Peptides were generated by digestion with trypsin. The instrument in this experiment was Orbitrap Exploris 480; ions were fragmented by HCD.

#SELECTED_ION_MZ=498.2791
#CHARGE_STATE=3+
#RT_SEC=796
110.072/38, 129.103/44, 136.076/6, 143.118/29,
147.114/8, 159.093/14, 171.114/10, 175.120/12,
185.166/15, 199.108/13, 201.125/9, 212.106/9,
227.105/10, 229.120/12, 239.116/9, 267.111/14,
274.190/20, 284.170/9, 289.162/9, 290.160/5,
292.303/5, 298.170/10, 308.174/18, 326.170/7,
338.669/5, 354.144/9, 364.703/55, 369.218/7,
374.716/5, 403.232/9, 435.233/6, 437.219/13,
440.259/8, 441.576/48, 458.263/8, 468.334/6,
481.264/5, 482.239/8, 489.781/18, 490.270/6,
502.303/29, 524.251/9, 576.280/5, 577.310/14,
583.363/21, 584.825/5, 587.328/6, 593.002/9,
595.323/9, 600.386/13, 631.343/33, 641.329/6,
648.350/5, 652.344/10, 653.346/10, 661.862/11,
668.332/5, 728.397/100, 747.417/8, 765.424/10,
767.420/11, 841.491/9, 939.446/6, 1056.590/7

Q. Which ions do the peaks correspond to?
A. y6 728.397, y6++ 364.703, y11+++ 441.576, H immonium 110.072, y5 631.343, a2 143.118, y4 502.303, y2 274.190, b3 308.174, int. HE 267.111, int. PE-CO 199.108, b4 437.219, int. EV 229.120, y1 175.120, y11++ 661.862, b2 171.114, b7 765.424, y11-NH3++ 653.346, int. PE 227.105, b6 652.344, y3 403.232, y7 841.491, int. EV-CO 201.125, b5 524.251, int. HE-CO 239.116, int. HES 354.144, int. HESK 482.239, int. ESKL 458.263, b7-H2O 747.417, y10-NH3++ 584.825, b3-H2O 290.160

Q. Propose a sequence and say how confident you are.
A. AVHESKLPEVEVR, 0.99